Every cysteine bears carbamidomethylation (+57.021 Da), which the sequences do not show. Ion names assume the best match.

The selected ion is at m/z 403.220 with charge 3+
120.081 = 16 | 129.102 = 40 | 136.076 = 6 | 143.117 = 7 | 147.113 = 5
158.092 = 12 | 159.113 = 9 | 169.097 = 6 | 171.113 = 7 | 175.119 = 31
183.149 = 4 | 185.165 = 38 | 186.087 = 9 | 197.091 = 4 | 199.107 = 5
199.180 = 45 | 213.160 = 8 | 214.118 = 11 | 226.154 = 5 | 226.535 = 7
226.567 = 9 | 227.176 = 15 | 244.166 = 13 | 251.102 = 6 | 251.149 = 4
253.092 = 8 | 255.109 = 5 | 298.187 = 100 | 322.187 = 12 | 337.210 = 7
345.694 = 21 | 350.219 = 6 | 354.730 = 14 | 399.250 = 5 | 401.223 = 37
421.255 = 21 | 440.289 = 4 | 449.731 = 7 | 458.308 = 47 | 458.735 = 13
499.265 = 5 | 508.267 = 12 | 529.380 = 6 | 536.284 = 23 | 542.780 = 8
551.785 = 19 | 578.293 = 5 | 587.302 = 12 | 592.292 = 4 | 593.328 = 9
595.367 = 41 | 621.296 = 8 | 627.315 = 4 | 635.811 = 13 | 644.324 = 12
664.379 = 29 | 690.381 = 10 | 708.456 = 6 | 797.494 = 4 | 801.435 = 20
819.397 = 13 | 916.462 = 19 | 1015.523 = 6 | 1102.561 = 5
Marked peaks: 120.081 (immonium F), 158.092 (y1-NH3), 175.119 (y1), 322.187 (y2), 508.267 (b9-H2O²⁺), 621.296 (y5), 819.397 (y7), 1015.523 (b9-H2O)
Best candidate: IFKPTPSDFR
How sure: likely, 65%
Alternative assignments: something else (unlikely, 35%)
Neutral mass: 1206.638 Da

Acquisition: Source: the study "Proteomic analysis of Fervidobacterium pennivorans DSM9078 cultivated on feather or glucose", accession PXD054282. Organism: Fervidobacterium pennivorans DSM 9078. Recorded for this sample: strain: DSM 9078; genome: CP003260. The digest was prepared with trypsin. Measured on Orbitrap Exploris 480.